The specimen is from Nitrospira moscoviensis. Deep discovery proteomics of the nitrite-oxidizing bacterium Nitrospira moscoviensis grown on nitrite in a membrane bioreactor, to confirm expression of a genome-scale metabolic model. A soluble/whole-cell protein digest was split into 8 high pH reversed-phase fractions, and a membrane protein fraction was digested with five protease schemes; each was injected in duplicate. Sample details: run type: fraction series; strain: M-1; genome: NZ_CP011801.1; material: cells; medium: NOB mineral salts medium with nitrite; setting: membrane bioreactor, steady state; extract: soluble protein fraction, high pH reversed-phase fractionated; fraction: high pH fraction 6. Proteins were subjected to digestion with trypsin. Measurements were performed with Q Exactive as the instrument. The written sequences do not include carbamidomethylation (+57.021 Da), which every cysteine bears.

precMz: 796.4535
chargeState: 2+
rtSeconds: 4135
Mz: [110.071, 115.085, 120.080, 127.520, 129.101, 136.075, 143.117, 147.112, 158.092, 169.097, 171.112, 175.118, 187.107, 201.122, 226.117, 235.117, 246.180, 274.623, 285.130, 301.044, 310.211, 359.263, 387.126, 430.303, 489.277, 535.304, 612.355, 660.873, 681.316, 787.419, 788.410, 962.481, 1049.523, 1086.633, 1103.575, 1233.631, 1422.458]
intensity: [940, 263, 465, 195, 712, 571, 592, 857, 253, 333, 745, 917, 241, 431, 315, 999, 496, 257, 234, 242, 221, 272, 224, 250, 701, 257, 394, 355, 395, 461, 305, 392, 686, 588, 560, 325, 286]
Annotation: 235.117 is internal-PH, 110.071 is H immonium, 147.112 is y1, 171.112 is b2, 129.101 is y1-H2O, 1049.523 is b10, 143.117 is a2, 1086.633 is y10, 246.180 is y2, 201.122 is internal-VT, 612.355 is y11++, 660.873 is y12++, 1233.631 is b12, 359.263 is y3, 535.304 is y10-NH3++, 430.303 is y4
Likeliest peptide: AVTPHSDIDLIALVK
Assignment confidence: firm, 99%
PTMs: none
Calculated mass: 1590.8981 Da
Error: -3.6 ppm
Intensity explained: 53%
Backbone bonds with an ion: 9 of 14
Protein: Polymerase nucleotidyl transferase domain-containing protein (NITMOv2_1696, A0A0K2GAX1)
Residues: 68-82
Organism: Nitrospira moscoviensis